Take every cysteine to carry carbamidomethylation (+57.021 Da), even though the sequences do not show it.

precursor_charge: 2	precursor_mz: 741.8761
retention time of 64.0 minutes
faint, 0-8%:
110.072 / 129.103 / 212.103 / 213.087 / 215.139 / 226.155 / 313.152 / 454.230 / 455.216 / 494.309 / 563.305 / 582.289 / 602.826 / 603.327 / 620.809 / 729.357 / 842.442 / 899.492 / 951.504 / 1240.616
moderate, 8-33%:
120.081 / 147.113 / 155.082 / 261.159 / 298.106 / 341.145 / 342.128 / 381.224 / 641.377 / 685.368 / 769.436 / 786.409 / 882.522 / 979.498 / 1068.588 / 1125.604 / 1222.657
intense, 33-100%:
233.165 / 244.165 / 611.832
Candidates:
1. ELPDEISAENPLR, probability 0.90
Mods: none
Elemental formula: C63H103N17O24
Error: +1.0 ppm
Share of listed intensity explained: 7%
Cleavages seen: 4 of 12
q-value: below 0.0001
Source protein: Zeaxanthin epoxidase, chloroplast (ZEP, D7G5I9)
Protein positions: 95-107
Measured neutral mass: 1481.738 Da
Order taken from the database: E1-L2, P3-D4, S7-R13
Assigned peaks: 215.139 a2, 455.216 b4, 620.809 y11++, 786.409 y7, 899.492 y8, 1240.616 y11
Probably mixed in: IFPGGEIQFLHPK (2+), giving 147.113 y1, 244.165 y2, 261.159 b2, 381.224 y3, 494.309 y4, 641.377 y5, 769.436 y6, 842.442 b8, 882.522 y7, 1068.588 y9, 1125.604 y10, 1222.657 y11

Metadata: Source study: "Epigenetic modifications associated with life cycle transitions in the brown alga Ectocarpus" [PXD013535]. The biological material was derived from Ectocarpus siliculosus. Sample conditions: strain: Ec32; material: histones from isolated nuclei; extract: acid-extracted histones, SDS-PAGE gel band, protease digest. The protease used was trypsin. Mass spectrometer Q Exactive HF-X, fragmentation HCD.